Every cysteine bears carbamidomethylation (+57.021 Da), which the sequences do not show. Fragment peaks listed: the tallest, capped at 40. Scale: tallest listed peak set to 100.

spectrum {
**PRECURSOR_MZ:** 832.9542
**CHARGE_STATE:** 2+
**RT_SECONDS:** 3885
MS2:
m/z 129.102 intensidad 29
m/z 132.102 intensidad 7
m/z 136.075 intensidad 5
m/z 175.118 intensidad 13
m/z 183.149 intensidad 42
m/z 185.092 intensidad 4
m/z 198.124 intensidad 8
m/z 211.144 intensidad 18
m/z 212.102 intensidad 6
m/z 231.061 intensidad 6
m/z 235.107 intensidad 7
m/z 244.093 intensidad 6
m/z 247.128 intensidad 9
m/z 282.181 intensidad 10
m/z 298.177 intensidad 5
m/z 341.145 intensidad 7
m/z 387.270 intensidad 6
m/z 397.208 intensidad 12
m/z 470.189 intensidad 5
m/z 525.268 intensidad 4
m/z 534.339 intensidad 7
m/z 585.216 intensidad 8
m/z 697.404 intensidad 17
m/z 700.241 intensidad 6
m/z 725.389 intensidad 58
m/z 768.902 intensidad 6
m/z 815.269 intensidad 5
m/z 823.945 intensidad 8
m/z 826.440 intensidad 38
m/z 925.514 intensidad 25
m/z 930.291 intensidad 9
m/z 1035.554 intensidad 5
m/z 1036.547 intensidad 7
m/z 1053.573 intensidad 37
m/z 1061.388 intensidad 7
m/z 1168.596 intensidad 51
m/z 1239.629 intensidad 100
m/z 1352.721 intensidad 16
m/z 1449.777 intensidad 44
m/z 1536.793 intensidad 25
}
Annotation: 1239.63 y10; 725.39 y12++; 1168.60 y9; 1449.78 y12; 183.15 int. PI-CO; 826.44 y6; 1053.57 y8; 1536.79 y13; 925.51 y7; 211.14 int. PI; 697.40 y5; 1352.72 y11; 175.12 y1; 397.21 int. PIAD; 282.18 int. PIA; 198.12 b2-H2O; 823.95 p-H2O++; 534.34 y4; 1036.55 y8-NH3; 768.90 y13++; 387.27 y3; 244.09 int. DQ; 136.08 Y immonium; 298.18 int. SPI; 1035.55 y8-H2O; 185.09 int. SP; 525.27 int. PIADQ
Putative peptide: KSPIADQVEYFLVR
Match probability: 99%
Modifications: none
Formula: C77H121N19O22
Mass error: +0.3 ppm
Backbone bonds with an ion: 12 of 13
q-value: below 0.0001

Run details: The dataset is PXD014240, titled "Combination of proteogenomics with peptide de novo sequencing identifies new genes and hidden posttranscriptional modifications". In terms of species, the sample is from Sordaria macrospora. Experimental condition: strain: R19027 (wild type); genotype: wild type; genome: PRJNA391581; material: mycelium; time: 7 days; medium: BMM liquid medium; method: trypsin digestion, pH 8. Enzymatic digestion was performed using trypsin.